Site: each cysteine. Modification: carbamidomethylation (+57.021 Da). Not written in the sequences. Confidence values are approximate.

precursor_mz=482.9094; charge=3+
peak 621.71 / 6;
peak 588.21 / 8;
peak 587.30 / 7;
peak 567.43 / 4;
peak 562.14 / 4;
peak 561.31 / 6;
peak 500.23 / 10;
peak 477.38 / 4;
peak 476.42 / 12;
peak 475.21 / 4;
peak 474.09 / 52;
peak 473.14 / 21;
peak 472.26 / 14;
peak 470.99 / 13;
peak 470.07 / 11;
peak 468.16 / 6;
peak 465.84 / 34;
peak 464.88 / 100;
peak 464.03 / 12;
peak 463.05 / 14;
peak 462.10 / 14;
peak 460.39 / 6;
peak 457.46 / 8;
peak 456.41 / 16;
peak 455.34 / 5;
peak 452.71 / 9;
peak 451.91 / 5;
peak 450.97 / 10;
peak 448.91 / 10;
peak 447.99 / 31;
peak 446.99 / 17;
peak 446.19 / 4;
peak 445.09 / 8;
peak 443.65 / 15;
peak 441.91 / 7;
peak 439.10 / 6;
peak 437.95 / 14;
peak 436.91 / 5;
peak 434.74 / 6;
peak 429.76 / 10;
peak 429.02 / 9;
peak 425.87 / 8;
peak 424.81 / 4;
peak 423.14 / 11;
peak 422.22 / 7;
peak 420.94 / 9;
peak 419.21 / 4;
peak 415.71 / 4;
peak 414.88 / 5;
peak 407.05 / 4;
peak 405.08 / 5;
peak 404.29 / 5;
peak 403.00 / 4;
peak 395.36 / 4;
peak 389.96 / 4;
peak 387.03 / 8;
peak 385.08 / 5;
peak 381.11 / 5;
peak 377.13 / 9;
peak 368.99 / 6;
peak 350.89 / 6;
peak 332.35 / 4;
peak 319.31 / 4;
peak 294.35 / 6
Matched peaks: y3 = 377.13, y4 = 447.99, y5 = 561.31, b4 = 588.21, b8^2+ = 443.65, b9^2+ = 500.23, y4 13C = 448.91
Sequence: QLWCGAAVIASDR 90%
Mods: only the fixed ones
Elemental formula: C62H99N19O19S
Calculated monoisotopic mass: 1445.7085 Da
Mass error: -1.5 ppm
Matched intensity: 13%
Backbone bonds with an ion: 4 of 12
Observed mass: 1445.706 Da
Order not fixed by the main ion series: Q1-C4, G5-V8, S11-R13

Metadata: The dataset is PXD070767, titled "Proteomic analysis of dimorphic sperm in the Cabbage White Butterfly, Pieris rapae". The material is from Pieris rapae rapae. Experimental condition: health: wild-caught adult male. The protease used was trypsin. The spectra come from Orbitrap Fusion Lumos, and fragmentation was by CID. MS2 resolution: low (0.5 m/z tolerance).